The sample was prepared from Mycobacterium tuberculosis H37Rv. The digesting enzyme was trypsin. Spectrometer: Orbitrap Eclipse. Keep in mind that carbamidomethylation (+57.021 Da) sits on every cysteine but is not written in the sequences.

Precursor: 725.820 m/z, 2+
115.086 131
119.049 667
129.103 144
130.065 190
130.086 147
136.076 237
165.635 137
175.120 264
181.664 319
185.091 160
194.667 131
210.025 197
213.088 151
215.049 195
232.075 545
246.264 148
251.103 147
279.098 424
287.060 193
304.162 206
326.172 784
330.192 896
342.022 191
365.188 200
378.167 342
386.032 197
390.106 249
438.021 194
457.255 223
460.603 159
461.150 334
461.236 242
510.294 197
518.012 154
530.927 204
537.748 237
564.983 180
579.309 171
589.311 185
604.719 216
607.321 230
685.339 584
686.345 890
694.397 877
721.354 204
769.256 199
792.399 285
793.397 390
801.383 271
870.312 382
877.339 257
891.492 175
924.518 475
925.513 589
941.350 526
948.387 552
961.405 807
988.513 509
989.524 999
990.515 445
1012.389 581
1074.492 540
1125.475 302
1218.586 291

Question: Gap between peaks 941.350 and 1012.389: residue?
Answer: A gap of 71.039 fits alanine (A), residue mass 71.037.

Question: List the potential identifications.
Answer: DPLLAATGDDM[+15.9949]CR
Posterior probability: 0.99

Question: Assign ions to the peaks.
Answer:
m/z 175.120: y1
m/z 769.256: y6
m/z 870.312: y7
m/z 941.350: y8
m/z 1012.389: y9
m/z 1125.475: y10
m/z 213.088: b2
m/z 326.172: b3
m/z 510.294: b5
m/z 948.387: y9-CH4SO
m/z 185.091: a2
Probable co-eluting peptide: ACNDPVADQLM[+15.9949]AK, 2+, precursor 724.83. Ions: b2 232.075, y3 365.188, b4 461.150, y6 721.354, y7 792.399, y9 988.513